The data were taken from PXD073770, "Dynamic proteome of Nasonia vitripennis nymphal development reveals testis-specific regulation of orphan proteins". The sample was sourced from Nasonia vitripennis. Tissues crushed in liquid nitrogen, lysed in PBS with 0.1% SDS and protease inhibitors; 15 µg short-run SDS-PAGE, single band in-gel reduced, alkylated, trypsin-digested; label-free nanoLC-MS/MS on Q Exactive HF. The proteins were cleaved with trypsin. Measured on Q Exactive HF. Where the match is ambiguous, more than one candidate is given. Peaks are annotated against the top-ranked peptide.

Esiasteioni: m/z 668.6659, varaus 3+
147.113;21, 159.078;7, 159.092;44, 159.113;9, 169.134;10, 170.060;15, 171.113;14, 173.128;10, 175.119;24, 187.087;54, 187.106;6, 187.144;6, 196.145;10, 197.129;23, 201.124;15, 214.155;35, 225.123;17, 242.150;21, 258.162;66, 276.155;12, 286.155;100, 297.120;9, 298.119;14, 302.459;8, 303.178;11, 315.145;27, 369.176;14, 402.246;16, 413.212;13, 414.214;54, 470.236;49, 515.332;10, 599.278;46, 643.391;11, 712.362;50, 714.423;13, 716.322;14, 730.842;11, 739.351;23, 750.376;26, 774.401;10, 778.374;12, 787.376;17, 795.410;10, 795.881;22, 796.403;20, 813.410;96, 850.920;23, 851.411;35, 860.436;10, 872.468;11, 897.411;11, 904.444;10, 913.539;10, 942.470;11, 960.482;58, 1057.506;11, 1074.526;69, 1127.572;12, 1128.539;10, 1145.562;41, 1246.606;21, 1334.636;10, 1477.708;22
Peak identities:
* 147.113 = y1
* 276.155 = y2
* 413.212 = y3
* 470.236 = y4
* 599.278 = y5
* 712.362 = y6
* 813.410 = y7
* 960.482 = y8
* 1074.526 = y9
* 1145.562 = y10
* 1246.606 = y11
* 739.351 = y14++
* 286.155 = b2
* 414.214 = b3
* 942.470 = y8-H2O
* 1057.506 = y9-NH3
* 1128.539 = y10-NH3
* 730.842 = y14-NH3++
* 787.376 = y15-NH3++
* 850.920 = y16-H2O++
* 851.411 = y16-NH3++
* 258.162 = a2
* 171.113 = internal LG
* 214.155 = internal QL-CO
* 242.150 = internal QL
* 315.145 = internal WQ
* 159.092 = immonium W
Match: VWQLGSSTANFTLEGHEK
Reliability: 0.99
Modified residues: none
Molecular formula: C89H134N24O29
Theoretical neutral mass: 2002.9749 Da
Intensity explained: 65%
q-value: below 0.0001
Measured neutral mass: 2002.976 Da